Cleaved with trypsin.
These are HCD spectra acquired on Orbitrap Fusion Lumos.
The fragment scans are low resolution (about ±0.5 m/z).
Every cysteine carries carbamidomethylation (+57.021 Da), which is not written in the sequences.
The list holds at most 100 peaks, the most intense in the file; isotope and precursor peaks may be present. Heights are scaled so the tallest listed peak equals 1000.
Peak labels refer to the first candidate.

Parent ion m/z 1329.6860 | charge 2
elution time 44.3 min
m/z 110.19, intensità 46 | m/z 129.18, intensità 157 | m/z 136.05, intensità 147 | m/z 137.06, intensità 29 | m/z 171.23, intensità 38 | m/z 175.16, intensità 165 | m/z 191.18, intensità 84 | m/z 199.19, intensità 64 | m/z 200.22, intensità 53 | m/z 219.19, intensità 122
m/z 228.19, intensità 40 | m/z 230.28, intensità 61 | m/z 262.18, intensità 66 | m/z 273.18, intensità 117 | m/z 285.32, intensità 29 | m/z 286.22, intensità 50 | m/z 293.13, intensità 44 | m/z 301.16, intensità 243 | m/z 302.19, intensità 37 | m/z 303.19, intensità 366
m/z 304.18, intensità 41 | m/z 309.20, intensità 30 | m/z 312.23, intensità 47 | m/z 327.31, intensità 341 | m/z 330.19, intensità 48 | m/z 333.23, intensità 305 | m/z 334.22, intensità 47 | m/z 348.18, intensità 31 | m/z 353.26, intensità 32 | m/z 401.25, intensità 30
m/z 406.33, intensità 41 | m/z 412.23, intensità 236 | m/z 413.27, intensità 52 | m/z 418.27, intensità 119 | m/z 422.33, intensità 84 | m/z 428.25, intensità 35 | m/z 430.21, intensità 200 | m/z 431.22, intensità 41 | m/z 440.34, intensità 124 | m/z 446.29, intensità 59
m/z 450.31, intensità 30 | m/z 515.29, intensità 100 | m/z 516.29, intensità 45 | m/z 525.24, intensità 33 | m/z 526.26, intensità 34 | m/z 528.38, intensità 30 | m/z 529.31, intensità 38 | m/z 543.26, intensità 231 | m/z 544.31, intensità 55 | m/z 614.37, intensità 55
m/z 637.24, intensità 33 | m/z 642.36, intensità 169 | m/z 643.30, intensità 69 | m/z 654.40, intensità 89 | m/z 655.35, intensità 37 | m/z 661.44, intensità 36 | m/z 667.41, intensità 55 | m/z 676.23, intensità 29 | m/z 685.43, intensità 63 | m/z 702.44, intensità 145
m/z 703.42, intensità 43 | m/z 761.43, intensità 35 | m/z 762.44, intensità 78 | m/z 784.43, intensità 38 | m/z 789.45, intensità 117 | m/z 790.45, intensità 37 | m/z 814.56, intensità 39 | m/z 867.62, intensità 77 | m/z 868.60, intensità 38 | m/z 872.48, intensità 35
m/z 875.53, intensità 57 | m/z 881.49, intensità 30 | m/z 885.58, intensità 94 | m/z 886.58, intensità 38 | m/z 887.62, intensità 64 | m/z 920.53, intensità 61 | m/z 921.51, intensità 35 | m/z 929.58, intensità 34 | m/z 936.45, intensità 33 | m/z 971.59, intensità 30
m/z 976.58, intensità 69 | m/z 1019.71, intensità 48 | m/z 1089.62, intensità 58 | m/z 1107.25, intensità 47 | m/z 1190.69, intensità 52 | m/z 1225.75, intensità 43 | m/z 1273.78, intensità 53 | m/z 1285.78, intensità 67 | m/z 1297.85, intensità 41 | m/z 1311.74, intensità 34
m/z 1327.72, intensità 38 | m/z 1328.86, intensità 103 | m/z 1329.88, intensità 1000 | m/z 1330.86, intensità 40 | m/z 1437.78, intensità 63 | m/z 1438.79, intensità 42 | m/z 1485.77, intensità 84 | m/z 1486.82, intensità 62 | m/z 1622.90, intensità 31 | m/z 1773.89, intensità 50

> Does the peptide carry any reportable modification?
No.

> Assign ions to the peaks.
y1 at 175.16, y2 at 303.19, y3 at 418.27, y5 at 661.44, y6 at 762.44, y7 at 875.53, y8 at 976.58, y9 at 1089.62, y10 at 1190.69, y15 at 1773.89, y15²⁺ at 887.62, y19²⁺ at 1107.25, b2 at 219.19, b3 at 333.23, b4 at 446.29, b5 at 543.26, b8 at 885.58, y2-H2O at 285.32, y2-NH3 at 286.22, y3-NH3 at 401.25, b4-H2O at 428.25, b5-H2O at 525.24, b5-NH3 at 526.26, b8-H2O at 867.62, a2 at 191.18, y4-H2O or a5 at 515.29, immonium H at 110.19, immonium Y at 136.05, b5+i at 544.31, b8+i at 886.58

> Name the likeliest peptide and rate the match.
  AFNLPTKLPEGYHTLTLTQDDQR, probability 0.99